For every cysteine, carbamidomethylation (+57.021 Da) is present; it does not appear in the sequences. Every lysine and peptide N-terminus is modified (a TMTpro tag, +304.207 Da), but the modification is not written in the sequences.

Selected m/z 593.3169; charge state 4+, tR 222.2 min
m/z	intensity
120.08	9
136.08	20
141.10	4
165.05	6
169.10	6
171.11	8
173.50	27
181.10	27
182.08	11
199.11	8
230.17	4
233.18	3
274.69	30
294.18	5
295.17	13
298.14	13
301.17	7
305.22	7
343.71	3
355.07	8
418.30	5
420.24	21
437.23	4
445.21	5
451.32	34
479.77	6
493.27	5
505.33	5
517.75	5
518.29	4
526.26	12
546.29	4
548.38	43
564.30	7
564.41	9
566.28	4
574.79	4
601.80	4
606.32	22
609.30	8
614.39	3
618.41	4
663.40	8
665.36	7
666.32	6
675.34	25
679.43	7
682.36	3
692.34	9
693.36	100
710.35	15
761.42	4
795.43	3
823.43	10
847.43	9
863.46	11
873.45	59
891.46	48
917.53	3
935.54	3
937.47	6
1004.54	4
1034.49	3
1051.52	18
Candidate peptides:
- SGCTINNPAEFIVDPK	90%
Calculated mass: 2369.2546 Da; Error: -6.8 ppm; Backbone bonds with an ion: 8 of 15; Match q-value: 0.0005; Protein's organism: Mus musculus; Order taken from the database: S1-C3, P8-V13
Fragment matches:
120.08	9	imm(F)
136.08	20	unassigned
141.10	4	unassigned
165.05	6	unassigned
169.10	6	unassigned
171.11	8	unassigned
173.50	27	unassigned
181.10	27	unassigned
182.08	11	unassigned
199.11	8	unassigned
230.17	4	unassigned
233.18	3	unassigned
274.69	30	y_2(2+)
294.18	5	unassigned
295.17	13	unassigned
298.14	13	PAE internal
301.17	7	unassigned
305.22	7	tag ion
343.71	3	unassigned
355.07	8	unassigned
418.30	5	unassigned
420.24	21	unassigned
437.23	4	unassigned
445.21	5	PAEF internal
451.32	34	y_1
479.77	6	unassigned
493.27	5	unassigned
505.33	5	unassigned
517.75	5	unassigned
518.29	4	unassigned
526.26	12	unassigned
546.29	4	unassigned
548.38	43	y_2
564.30	7	unassigned
564.41	9	unassigned
566.28	4	unassigned
574.79	4	unassigned
601.80	4	unassigned
606.32	22	unassigned
609.30	8	b_3
614.39	3	unassigned
618.41	4	unassigned
663.40	8	y_3
665.36	7	unassigned
666.32	6	unassigned
675.34	25	unassigned
679.43	7	unassigned
682.36	3	a_4
692.34	9	b_4-H2O
693.36	100	unassigned
710.35	15	b_4
761.42	4	unassigned
795.43	3	a_5
823.43	10	b_5
847.43	9	unassigned
863.46	11	unassigned
873.45	59	unassigned
891.46	48	unassigned
917.53	3	unassigned
935.54	3	unassigned
937.47	6	b_6
1004.54	4	unassigned
1034.49	3	b_7-NH3
1051.52	18	b_7

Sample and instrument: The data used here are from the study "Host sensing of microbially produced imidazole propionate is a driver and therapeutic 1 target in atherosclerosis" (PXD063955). The origin of the sample is Mus musculus. Proteolytic enzyme: trypsin. Fragment spectra were generated by HCD and measured on Orbitrap Fusion.